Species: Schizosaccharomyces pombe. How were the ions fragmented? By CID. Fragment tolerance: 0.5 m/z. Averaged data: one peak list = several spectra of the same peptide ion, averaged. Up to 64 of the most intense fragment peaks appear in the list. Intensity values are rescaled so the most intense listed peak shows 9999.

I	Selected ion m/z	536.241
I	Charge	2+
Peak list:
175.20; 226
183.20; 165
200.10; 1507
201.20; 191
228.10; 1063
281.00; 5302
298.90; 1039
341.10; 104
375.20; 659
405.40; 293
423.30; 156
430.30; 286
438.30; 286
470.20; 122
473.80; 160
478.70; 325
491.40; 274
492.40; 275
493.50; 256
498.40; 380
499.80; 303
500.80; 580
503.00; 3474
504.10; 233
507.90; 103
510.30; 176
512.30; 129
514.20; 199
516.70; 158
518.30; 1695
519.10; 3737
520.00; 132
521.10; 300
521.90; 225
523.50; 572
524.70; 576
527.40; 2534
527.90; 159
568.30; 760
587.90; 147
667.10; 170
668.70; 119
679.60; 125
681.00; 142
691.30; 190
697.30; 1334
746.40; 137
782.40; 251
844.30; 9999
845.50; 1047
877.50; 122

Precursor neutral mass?
Applying (m/z − 1.00728) × 2 yields 1070.467 Da.

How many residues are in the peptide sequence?
Peptide length = 8 residues.

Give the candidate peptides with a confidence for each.
NIFEYDDR - 99%

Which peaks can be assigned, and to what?
175.20 -> y(1) +R | 568.30 -> y(4) +YDD | 697.30 -> y(5) +E | 844.30 -> y(6) +F | 228.10 -> b(2) +NI | 375.20 -> b(3) +F | 782.40 -> b(6) +EYD | 200.10 -> a(2) | 527.40 -> p-18^2

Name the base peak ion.
m/z: 844.30 | Ion: y(6) | Description: the last 6 residues (FEYDDR), charge 1+

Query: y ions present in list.
y1, y4, y5 and y6.

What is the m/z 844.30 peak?
The ion y(6) gives the peak at m/z 844.30; it corresponds to the last 6 residues (FEYDDR), charge 1+.